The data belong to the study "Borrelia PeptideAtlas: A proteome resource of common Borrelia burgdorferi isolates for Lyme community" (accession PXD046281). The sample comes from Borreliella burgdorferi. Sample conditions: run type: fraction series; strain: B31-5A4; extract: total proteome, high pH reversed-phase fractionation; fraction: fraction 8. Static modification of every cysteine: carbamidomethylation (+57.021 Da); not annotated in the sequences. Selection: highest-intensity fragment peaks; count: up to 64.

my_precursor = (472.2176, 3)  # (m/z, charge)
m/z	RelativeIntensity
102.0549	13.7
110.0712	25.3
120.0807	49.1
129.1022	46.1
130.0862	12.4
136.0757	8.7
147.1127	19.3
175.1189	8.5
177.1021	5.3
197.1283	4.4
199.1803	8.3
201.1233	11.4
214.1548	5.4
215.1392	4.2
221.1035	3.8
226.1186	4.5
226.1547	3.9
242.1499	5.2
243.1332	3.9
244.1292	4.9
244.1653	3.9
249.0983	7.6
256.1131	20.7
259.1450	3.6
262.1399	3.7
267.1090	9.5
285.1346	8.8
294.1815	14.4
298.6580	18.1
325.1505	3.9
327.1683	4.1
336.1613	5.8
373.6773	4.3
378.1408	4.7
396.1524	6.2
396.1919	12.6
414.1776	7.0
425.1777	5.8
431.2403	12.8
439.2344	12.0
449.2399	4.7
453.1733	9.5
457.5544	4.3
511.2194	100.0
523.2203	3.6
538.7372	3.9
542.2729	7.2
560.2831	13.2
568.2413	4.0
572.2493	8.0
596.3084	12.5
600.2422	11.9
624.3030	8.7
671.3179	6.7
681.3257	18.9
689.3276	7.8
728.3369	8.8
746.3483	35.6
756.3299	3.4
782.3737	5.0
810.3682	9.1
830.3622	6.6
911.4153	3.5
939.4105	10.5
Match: no confident match
Neutral mass: 1413.631 Da